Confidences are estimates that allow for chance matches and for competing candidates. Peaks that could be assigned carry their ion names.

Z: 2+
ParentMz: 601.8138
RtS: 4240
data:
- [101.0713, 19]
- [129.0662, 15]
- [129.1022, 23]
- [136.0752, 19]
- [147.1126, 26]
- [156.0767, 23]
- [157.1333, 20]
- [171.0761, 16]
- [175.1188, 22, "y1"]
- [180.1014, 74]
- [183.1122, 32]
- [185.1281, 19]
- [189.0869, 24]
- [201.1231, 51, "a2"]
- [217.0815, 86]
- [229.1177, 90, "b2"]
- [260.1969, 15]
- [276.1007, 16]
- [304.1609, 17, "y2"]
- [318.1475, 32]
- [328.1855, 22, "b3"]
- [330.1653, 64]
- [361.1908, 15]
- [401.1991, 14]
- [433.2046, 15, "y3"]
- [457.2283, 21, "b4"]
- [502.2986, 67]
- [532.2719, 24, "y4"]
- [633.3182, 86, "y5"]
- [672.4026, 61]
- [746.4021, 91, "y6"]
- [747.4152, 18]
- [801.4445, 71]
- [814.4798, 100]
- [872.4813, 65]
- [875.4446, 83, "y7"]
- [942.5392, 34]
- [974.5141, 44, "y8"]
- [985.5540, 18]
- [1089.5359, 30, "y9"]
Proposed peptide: LDVELTVEER (very likely, 90%)
Modified residues: none | Share of listed intensity explained: 38% | Backbone bonds with an ion: 9 of 9 | Precursor neutral mass: 1201.613 Da | Order not fixed by the main ion series: none
Looks chimeric with: TDLAEAVGANLK (2+, m/z 601.32): y1 (147.1126), b2 (217.0815), y2 (260.1969), b3 (330.1653), b4 (401.1991), y5 (502.2986), y7 (672.4026), y8 (801.4445), y9 (872.4813)

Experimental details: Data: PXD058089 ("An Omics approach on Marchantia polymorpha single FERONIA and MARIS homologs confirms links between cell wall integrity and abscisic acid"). Organism of origin: Marchantia polymorpha. Conditions of this sample: run type: fraction series; material: thallus with rhizoids; pooled conditions: Tak-1, Tak-2, Mpfer-1, Mpmri-1; extract: strong cation exchange fractionation; fraction: SCX fraction 5. Protein digestion was performed with trypsin. Instrument used: Q Exactive Plus. Fragmentation used: HCD.